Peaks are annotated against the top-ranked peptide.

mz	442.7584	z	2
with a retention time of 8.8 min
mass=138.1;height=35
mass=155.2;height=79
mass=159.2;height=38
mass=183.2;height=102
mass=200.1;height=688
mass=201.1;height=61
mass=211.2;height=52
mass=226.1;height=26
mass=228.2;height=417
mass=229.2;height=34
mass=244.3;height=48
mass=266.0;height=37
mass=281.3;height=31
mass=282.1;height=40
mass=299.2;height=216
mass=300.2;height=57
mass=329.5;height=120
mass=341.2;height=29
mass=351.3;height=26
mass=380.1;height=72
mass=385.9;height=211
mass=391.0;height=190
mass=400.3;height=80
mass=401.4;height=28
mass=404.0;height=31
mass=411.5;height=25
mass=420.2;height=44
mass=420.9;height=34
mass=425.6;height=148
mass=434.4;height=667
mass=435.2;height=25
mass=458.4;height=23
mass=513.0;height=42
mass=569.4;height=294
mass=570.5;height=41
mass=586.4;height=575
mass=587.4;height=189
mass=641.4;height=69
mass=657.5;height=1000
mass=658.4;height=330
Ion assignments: 244.3 y2 | 400.3 y3 | 586.4 y4 | 657.5 y5 | 329.5 y5++ | 385.9 y6++ | 228.2 b2 | 299.2 b3 | 641.4 b5 | 226.1 y2-H2O | 569.4 y4-NH3 | 211.2 b2-NH3 | 281.3 b3-H2O | 282.1 b3-NH3 | 200.1 a2 | 159.2 immonium W | 401.4 y3 13C | 570.5 y4-NH3 13C | 587.4 y4 13C | 658.4 y5 13C
Candidates, best first: {"NLAWRPK": "secure, 99%"}
Theoretical neutral mass: 883.5028 Da | Error: -0.6 ppm | Explained intensity: 72% | Bond coverage: 5 of 6 | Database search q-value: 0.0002 | Protein: Mitochondrial RNA binding complex 1 subunit (Tb10.70.7960, Q38CK0) | Position in protein: 26-32 | Neutral mass: 883.502 Da | Residues whose order the peaks leave open: P6-K7

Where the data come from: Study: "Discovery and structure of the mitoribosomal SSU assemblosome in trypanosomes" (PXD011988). The sample originates from Trypanosoma brucei brucei TREU927. The proteins underwent trypsin digestion. Data acquired on LTQ Orbitrap Elite. MS2 resolution: low (0.5 m/z tolerance).